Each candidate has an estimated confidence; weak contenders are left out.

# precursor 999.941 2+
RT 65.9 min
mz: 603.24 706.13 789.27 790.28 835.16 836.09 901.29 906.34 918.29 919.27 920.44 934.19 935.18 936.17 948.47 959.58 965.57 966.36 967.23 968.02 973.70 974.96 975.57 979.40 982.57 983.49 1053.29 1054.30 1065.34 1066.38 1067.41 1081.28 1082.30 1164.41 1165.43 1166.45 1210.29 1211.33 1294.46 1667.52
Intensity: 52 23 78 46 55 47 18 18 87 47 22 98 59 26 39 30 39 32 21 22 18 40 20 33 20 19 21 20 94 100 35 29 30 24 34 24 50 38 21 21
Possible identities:
- [+57.0215]-FQDEEEVFEWNNEVK, 40%
Precursor neutral mass: 1997.867 Da
Matched peaks: y5+ = 603.24; y6+ = 789.27; y7+ = 918.29; y8+ = 1065.34; y9+ = 1164.41; b5+ = 706.13; b6+ = 835.16; b7+ = 934.19; b8+ = 1081.28; b9+ = 1210.29; y7-NH3+ = 901.29; a7+ = 906.34; a8+ = 1053.29; y6+ 13C = 790.28; y7+ 13C = 919.27; b7+ 13C = 935.18; b9+ 13C = 1211.33

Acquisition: Sample details: material: liver. Peptides were produced with trypsin as the protease. Precursor fragmentation: CID. Expect fragment mass errors of up to 0.5 m/z.